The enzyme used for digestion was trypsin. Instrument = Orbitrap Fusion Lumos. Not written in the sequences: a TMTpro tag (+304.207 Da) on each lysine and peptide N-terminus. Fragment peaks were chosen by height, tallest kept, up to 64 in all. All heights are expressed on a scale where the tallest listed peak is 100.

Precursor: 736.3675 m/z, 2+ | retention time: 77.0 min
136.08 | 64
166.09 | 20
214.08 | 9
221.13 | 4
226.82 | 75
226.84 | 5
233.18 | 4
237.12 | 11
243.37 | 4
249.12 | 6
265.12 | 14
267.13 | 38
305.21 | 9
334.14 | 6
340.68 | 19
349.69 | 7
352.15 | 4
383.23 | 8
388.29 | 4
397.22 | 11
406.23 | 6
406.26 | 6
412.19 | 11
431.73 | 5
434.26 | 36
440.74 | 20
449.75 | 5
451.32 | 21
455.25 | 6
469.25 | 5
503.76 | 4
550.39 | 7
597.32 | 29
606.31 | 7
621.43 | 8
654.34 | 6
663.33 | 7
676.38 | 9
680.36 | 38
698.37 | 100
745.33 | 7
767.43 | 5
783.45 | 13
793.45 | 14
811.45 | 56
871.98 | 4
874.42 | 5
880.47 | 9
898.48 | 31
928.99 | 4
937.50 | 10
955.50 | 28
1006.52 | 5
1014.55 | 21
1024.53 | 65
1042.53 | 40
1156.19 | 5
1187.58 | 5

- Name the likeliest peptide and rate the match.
  EYTLSGSYTF (99%)

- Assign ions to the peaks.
  b3 = 698.37; b7-H2O = 1024.53; imm Y = 136.08; b4 = 811.45; b7 = 1042.53; y2 = 267.13; b3-H2O = 680.36; b1 = 434.26; b5 = 898.48; b2 = 597.32; b6 = 955.50; a7 = 1014.55; y1 = 166.09; b4-H2O = 793.45; int(YT) = 265.12; a4 = 783.45; int(YT-CO) = 237.12; y3-H2O = 412.19; b6-H2O = 937.50; b5-H2O = 880.47; whole tag = 305.21; int(SYT-H2O) = 334.14; a1 = 406.26; y2-H2O = 249.12; b8-H2O = 1187.58; int(SYT) = 352.15